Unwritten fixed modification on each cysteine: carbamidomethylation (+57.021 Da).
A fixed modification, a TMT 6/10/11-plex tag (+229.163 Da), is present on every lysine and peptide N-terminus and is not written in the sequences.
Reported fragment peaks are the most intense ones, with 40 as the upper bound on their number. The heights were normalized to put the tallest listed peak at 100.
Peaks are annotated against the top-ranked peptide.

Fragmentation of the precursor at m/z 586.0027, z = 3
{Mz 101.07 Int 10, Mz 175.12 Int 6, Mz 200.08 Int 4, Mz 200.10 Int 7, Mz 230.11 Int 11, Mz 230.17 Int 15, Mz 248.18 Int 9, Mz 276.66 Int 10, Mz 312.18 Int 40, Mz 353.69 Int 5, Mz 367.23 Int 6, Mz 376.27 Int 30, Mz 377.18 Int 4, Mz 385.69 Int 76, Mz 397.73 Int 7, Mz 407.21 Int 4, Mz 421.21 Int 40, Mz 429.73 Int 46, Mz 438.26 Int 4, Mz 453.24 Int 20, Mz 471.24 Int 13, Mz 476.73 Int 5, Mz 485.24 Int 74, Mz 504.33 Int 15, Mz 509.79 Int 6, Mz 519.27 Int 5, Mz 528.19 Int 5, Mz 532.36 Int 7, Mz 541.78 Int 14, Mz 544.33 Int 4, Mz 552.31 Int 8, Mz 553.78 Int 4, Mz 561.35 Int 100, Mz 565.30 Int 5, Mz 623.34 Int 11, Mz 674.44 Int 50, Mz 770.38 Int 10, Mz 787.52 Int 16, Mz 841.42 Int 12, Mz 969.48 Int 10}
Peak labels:
101.07 immonium Q
200.10 internal AQ
230.17 intact tag
276.66 b3^2+
312.18 b4^2+
367.23 b1
376.27 y1
377.18 b5-NH3^2+
385.69 b5^2+
421.21 b6^2+
438.26 b2
476.73 b7-NH3^2+
485.24 b7^2+
504.33 y2
541.78 b8^2+
544.33 y3-NH3
552.31 b3
561.35 y3
623.34 b4
674.44 y4
770.38 b5
787.52 y5
841.42 b6
969.48 b7
Proposed sequence: HANAM[Oxidation]AQLLGQK, 99%
Formula: C70[13C]8H132N20[15N]2O21S | Share of listed intensity explained: 78% | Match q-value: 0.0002 | Precursor neutral mass: 1754.986 Da | Stretches of unproven order: none

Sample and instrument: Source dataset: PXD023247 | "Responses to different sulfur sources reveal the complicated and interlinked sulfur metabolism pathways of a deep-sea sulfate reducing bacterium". Taxon: Oceanidesulfovibrio marinus. Sample conditions: run type: fraction series; strain: CS1; material: cells. Enzyme used for proteolysis: trypsin. Run on Q Exactive Plus, fragmented with HCD.